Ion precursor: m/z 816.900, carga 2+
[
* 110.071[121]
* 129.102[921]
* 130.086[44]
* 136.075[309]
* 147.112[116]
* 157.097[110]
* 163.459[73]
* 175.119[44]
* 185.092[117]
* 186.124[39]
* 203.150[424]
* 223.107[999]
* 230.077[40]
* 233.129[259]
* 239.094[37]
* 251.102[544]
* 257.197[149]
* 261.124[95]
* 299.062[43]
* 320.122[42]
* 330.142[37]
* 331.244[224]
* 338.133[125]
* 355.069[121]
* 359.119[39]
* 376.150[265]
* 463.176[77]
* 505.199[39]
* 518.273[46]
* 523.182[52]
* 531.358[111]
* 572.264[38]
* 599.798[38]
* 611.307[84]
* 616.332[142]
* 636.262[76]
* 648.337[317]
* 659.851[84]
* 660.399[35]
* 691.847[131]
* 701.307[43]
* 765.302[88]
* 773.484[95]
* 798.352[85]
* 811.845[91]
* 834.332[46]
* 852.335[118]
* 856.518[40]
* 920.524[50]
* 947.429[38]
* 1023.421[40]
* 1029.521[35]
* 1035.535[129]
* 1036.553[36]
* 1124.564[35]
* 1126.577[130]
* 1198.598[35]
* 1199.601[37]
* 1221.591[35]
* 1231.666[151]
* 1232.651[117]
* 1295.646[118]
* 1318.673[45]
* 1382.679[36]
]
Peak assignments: none
Candidate sequences: not identified

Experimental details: In terms of species, the sample is from Sus scrofa domesticus. The sample: strain: primary endometrial cells; material: extracellular vesicles from cell culture medium; medium: DMEM without fetal bovine serum. Proteolysis: trypsin. Data acquired on Q Exactive.